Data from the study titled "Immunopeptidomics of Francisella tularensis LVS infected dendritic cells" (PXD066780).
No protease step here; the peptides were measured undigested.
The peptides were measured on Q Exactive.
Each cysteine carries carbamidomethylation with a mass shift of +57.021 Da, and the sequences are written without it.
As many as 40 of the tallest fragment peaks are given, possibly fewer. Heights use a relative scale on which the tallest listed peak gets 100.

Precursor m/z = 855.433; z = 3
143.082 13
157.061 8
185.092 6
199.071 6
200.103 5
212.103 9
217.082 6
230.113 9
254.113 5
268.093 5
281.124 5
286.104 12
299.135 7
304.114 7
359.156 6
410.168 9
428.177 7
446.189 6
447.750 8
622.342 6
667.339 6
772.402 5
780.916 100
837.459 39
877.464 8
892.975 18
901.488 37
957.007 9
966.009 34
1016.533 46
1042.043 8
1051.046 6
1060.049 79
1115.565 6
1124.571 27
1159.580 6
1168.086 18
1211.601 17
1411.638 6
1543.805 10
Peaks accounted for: 780.916 -> y14++, 1060.049 -> y19++, 1016.533 -> y18++, 901.488 -> y16++, 966.009 -> y17++, 1124.571 -> y20++, 1168.086 -> y21++, 892.975 -> y16-NH3++, 1211.601 -> y22++, 143.082 -> b2+, 286.104 -> int(SSE-H2O), 1543.805 -> y14-NH3+, 212.103 -> b3-H2O+, 230.113 -> b3+, 957.007 -> y17-H2O++, 447.750 -> y8++, 877.464 -> y8-NH3+, 299.135 -> b4-H2O+, 428.177 -> b5-H2O+, 304.114 -> int(SSE), 217.082 -> int(SE), 199.071 -> int(SE-H2O), 1159.580 -> y21-NH3++, 622.342 -> y5-NH3+, 359.156 -> int(TEQ), 1115.565 -> y20-H2O++, 667.339 -> int(PNVQVE), 446.189 -> b5+, 1051.046 -> y19-H2O++, 772.402 -> y14-NH3++
Proposed peptide: AASSESTEQLPNVQVEGPTPNRPR, 0.90
Modified residues: none
Formula: C106H174N34O40
Intensity explained: 85%
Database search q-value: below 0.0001
Residues whose order the peaks leave open: Q9-L10, P11-E16, G17-R24